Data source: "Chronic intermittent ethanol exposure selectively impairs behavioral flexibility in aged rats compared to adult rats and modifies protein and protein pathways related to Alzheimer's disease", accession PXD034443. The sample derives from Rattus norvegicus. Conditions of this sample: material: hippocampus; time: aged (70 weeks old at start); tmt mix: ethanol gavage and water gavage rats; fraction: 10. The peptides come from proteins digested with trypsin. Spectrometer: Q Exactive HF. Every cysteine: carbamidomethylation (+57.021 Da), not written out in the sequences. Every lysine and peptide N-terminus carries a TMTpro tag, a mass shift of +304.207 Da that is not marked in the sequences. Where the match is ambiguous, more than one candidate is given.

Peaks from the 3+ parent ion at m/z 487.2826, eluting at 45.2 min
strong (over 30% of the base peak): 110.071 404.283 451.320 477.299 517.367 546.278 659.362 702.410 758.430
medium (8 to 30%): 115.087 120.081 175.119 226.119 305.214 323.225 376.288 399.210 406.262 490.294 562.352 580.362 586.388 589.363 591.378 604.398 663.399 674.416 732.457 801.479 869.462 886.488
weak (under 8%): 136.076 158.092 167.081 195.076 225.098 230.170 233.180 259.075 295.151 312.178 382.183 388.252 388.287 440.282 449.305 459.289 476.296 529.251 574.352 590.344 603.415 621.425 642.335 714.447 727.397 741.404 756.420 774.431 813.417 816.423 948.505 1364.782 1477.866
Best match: TAPQVLFSHR (very high)
Elemental formula: C60[13C]7H107N17[15N]2O17; Backbone bonds with an ion: 9 of 9; Species: Rattus norvegicus; Precursor neutral mass: 1458.826 Da; Specificity: one end was not made by the enzyme; Residues the ladder does not order: none
Annotated peaks:
ion	m/z
Imm-H	110.07
Imm-F	120.08
y1-NH3	158.09
y1	175.12
int SH	225.10
int PQ	226.12
y2-NH3	295.15
whole tag	305.21
y2	312.18
y3-NH3	382.18
y3	399.21
b1	406.26
a2	449.31
b2-H2O	459.29
b2	477.30
y4-NH3	529.25
y4	546.28
b3	574.35
y5-NH3	642.34
y5	659.36
a4	674.42
b4	702.41
y6-NH3	741.40
y6	758.43
b5	801.48
y7-NH3	869.46
y7	886.49